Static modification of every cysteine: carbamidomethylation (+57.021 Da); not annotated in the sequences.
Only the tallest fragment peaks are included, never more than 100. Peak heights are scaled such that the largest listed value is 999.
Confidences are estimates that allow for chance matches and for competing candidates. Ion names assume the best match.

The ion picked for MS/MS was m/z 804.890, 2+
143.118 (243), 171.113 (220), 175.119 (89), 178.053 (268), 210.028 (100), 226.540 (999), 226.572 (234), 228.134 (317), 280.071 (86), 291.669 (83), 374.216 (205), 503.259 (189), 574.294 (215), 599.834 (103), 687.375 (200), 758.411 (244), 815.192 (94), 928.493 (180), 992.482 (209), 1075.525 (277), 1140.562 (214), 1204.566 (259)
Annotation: y(1) at 175.119; y(4) at 374.216; y(5) at 503.259; y(6) at 574.294; y(7) at 687.375; y(8) at 758.411; y(10) at 992.482; b(2) at 171.113; b(3) at 228.134; y(11)-CH4SO at 1075.525; y(12)-CH4SO at 1204.566; a(2) at 143.118
Call: GLGLEM(ox)SM(ox)ALAEAGAR
Match confidence: very strong, 99%
Theoretical neutral mass: 1607.7647 Da; Intensity explained: 53%; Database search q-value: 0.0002; Neutral mass: 1607.765 Da

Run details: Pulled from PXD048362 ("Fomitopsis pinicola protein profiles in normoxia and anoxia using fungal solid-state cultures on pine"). Source species: Fomitopsis pinicola. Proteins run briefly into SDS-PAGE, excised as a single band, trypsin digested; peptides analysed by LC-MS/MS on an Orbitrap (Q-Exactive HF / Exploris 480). Proteolysis was carried out with trypsin. Spectra were acquired on Orbitrap Exploris 480.